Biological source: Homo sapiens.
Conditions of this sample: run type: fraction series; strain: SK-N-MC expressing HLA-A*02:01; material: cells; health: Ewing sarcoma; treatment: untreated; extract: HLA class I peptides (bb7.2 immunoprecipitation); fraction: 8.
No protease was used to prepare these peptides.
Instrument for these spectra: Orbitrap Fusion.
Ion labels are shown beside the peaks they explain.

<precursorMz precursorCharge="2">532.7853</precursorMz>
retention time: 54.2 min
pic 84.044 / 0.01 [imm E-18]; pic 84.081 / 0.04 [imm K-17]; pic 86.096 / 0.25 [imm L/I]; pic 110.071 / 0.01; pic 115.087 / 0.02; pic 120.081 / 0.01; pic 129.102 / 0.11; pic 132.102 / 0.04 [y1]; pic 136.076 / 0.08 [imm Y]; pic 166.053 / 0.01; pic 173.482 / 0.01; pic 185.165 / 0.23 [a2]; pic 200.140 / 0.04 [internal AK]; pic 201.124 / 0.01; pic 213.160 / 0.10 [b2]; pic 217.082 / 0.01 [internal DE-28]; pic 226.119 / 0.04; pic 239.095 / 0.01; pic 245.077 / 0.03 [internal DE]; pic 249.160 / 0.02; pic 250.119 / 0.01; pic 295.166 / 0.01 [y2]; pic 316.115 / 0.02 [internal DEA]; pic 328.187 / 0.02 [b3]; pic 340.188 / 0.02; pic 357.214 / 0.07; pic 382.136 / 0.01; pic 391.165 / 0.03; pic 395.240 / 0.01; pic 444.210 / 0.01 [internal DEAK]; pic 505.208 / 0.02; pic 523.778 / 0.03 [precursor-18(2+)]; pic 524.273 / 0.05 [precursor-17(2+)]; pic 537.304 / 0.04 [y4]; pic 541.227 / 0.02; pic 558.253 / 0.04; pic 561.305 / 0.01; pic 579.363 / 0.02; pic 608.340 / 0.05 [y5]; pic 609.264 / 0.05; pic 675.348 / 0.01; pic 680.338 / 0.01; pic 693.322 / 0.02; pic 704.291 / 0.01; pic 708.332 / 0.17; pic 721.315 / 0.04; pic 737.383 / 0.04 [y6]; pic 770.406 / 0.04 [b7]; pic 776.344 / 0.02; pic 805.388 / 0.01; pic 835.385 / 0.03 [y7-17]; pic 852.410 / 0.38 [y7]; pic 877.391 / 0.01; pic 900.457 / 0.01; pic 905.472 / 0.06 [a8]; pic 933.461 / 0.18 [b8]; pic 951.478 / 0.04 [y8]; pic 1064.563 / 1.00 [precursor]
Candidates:
  LVDEAKNYL - 0.99
Chemical formula: C48H77N11O16
Explained intensity: 76%
Backbone bonds with an ion: 7 of 8
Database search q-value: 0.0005
Protein: Kelch-like protein 20 (KLHL20, Q9Y2M5)
Protein's organism: Homo sapiens
Measured neutral mass: 1063.556 Da
Another precursor seems to contribute: YLGNINPQM[+15.9949]/2 at m/z 533.26, with y1 166.053, y3 391.165, y4 505.208, b5 561.305, b6 675.348, b8 900.457